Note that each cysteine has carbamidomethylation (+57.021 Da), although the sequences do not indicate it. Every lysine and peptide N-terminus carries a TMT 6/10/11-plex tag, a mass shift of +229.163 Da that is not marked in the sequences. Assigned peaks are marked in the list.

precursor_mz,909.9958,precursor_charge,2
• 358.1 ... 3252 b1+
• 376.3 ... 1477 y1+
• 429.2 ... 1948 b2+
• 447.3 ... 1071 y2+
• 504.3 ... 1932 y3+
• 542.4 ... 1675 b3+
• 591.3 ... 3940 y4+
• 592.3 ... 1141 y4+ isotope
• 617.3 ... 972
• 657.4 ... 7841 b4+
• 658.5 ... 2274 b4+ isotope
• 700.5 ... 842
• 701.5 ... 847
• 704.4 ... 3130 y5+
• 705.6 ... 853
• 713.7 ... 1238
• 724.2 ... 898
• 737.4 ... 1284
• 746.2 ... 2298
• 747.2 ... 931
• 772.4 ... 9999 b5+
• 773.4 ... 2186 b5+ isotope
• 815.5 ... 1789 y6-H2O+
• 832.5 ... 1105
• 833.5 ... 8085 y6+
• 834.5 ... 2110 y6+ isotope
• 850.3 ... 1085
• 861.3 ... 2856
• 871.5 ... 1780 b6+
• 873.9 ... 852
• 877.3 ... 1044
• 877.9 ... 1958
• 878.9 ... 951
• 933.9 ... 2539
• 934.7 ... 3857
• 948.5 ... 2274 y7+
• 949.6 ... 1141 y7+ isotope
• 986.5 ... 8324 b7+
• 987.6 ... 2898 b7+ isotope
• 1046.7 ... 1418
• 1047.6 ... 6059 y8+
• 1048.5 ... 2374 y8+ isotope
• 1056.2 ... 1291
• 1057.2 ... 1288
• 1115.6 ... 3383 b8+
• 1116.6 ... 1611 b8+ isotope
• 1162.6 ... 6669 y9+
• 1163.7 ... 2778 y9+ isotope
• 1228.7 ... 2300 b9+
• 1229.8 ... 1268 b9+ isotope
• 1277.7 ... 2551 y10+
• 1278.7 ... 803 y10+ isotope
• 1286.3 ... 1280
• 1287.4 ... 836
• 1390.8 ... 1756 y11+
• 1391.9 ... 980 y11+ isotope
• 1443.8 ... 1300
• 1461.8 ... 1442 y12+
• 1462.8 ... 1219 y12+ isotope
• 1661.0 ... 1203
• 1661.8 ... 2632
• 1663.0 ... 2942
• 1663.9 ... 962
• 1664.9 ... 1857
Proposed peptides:
1. QALDDVDEISGAK: 0.99
Modified residues: only the fixed ones
Chemical formula: C72[13C]8H133N17[15N]2O28
Theoretical neutral mass: 1817.9777 Da
Intensity explained: 71%
Protein match: Letm1 RBD domain-containing protein (PCAL00307_LOCUS22140, A0A7S4EE55)
Protein positions: 313-325
Protein's organism: Pelagomonas calceolata
Observed mass: 1817.977 Da

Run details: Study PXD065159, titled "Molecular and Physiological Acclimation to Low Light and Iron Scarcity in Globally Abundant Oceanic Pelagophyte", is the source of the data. The sample derives from Pelagomonas calceolata. Sample conditions: strain: CCMP1756; material: cells; medium: Aquil synthetic seawater; mixed conditions: iron replete, deplete and resupply at high and low light, day and night, plus pooled reference; fraction: 10. Digestion protease: trypsin. The fragmentation method was CID, and the measurements were made on LTQ Orbitrap Velos. Fragments were measured at unit resolution, so match them within 0.5 m/z.